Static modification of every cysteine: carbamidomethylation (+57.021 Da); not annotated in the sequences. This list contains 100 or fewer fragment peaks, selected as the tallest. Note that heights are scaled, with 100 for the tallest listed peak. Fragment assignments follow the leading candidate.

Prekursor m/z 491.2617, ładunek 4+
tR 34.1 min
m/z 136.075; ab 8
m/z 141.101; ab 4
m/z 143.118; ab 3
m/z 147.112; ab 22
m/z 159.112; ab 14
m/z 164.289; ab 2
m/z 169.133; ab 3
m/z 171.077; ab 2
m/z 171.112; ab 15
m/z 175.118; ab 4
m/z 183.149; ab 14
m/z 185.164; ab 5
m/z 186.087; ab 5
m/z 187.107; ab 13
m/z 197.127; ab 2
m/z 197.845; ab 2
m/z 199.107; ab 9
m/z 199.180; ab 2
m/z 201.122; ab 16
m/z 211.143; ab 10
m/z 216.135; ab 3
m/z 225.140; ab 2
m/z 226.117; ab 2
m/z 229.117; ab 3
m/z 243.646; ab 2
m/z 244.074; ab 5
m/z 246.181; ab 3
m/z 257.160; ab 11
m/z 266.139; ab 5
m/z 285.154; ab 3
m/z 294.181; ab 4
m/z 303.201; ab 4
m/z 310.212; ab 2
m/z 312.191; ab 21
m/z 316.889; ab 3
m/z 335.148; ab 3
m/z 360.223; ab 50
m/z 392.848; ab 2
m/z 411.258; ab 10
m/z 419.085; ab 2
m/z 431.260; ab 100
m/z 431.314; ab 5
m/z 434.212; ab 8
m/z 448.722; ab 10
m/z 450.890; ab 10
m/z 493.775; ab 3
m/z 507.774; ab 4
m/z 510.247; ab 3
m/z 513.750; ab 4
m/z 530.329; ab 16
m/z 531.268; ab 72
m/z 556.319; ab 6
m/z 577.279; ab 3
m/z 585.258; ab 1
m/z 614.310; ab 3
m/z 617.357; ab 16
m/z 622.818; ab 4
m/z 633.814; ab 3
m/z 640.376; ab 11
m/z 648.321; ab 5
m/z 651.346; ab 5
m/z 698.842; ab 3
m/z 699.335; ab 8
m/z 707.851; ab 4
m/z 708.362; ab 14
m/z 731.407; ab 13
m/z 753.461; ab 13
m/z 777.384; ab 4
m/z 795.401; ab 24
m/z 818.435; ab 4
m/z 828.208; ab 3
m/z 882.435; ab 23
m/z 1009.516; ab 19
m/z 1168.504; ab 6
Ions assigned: {"147.112": "y1 +K", "246.181": "y2 +V", "303.201": "y3 +G", "360.223": "y4 +G", "431.260": "y5 +A", "216.135": "y5²⁺", "530.329": "y6 +V", "617.357": "y7 +S", "199.107": "b2 +TP", "312.191": "b3 +I", "411.258": "b4 +V", "507.774": "b9²⁺", "622.818": "b11²⁺ +TE", "294.181": "b3-H2O", "707.851": "b13-H2O²⁺", "171.112": "a2", "159.112": "internal SV-CO", "183.149": "internal PI-CO", "186.087": "internal AGG", "187.107": "internal SV", "201.122": "internal VT", "211.143": "internal PI", "229.117": "internal LD", "285.154": "internal VAGG", "310.212": "internal PIV"}
Potential peptides:
1) TPIVTLDHHTETSVAGGVK, near certain, 99%
Formula: C85H140N24O29 | Monoisotopic mass: 1961.0218 Da | Share of listed intensity explained: 50% | Backbone bonds with an ion: 12 of 18 | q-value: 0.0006 | Protein: Chromosome undetermined scaffold_48, whole genome shotgun sequence (GSPATT00016207001, Q6PRD4) | Residues: 279-297 | Precursor neutral mass: 1961.018 Da | Residues the ladder does not order: T1-P2, T5-H9, T10-E11

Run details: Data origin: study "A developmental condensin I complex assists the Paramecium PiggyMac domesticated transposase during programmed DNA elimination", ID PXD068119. The sample under study is from Paramecium tetraurelia. Protein digestion was performed with trypsin. These spectra were measured on timsTOF Pro 2.